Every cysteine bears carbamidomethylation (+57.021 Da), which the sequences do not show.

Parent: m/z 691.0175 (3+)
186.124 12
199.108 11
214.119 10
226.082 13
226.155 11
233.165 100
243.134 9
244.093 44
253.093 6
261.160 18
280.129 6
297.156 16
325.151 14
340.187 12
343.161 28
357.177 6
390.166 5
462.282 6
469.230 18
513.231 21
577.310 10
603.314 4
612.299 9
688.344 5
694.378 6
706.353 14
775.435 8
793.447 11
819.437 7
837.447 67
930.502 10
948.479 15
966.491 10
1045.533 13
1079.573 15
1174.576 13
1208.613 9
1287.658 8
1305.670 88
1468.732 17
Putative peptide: FIENVYPELEPKVHDEL
Confidence in the match: 0.99
Formula: C96H143N21O30
Peak identities:
233.165  a2
1305.670  y11
837.447  y7
244.093  int. EN
343.161  int. ENV
513.231  y4
469.230  int. PELE
261.160  b2
1468.732  y12
1079.573  y9
948.479  y8-H2O
325.151  int. ENV-H2O
706.353  int. PKVHDE
226.082  int. EN-H2O
340.187  int. PEL
186.124  int. NV-CO
226.155  int. PK
577.310  int. PKVHD
966.491  y8
214.119  int. NV
1208.613  y10
243.134  y2-H2O
612.299  y5
1287.658  y11-H2O
819.437  y7-H2O
253.093  int. HD
462.282  int. PKVH
694.378  int. PELEPK
357.177  int. IEN
390.166  int. YPE
603.314  b5

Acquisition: Biological source: Caenorhabditis elegans. Experimental condition: strain: syp-4::ha(ie29); gfp::cosa-1(meIs8); genotype: HA-tagged SYP-4, GFP-tagged COSA-1; material: meiotic nuclei from germline; time: young adult (48 hours after L1); medium: peptone-enriched nematode growth medium with E. coli OP50; treatment: bait: anti-HA antibody (SYP-4::HA); extract: anti-HA immunoprecipitation, in-gel digestion. Digestion was done with chymotrypsin.